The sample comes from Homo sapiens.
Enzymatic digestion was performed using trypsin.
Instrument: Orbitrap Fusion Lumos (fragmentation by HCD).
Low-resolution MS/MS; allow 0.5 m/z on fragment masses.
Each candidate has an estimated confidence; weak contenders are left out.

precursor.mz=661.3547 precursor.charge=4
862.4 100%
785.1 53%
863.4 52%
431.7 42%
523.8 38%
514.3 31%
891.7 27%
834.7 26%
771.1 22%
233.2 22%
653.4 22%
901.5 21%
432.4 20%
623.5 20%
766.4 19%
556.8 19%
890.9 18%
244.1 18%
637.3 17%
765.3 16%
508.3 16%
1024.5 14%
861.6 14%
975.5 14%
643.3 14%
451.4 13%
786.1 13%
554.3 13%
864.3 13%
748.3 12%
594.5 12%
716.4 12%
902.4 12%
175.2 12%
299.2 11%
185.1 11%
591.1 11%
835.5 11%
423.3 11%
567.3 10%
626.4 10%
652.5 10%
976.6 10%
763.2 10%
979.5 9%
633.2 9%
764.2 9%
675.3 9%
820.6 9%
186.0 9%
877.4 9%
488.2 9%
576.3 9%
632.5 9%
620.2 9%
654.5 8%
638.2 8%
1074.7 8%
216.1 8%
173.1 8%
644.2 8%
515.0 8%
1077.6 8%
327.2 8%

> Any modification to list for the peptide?
No.

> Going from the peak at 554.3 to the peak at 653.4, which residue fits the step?
The match is valine (V): gap 99.1, residue mass 99.1.

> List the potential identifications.
TRPAQVLVNHEWHVLPQESVFR, secure

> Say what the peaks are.
y7 (862.4), b13^2+ (785.1), y7 M+1 (863.4), y7^2+ (431.7), b13^3+ (523.8), b14^2+ (834.7), b6 (653.4), b11^2+ (623.5), b7 (766.4), b15^2+ (890.9), y5 (637.3), y6 (765.3), y4 (508.3), y8 (975.5), b5 (554.3), y6-NH3 (748.3), b12^2+ (716.4), y1 (175.2), y8 M+1 (976.6), b9 (979.5), y8^2+ (488.2), b6 M+1 (654.5), y5 M+1 (638.2), y9 (1074.7)

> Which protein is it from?
Acetylcholinesterase (ACHE, P22303), residues 306 to 327.

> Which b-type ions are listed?
b5, b6, b7, b9, b11, b12, b13, b14 and b15.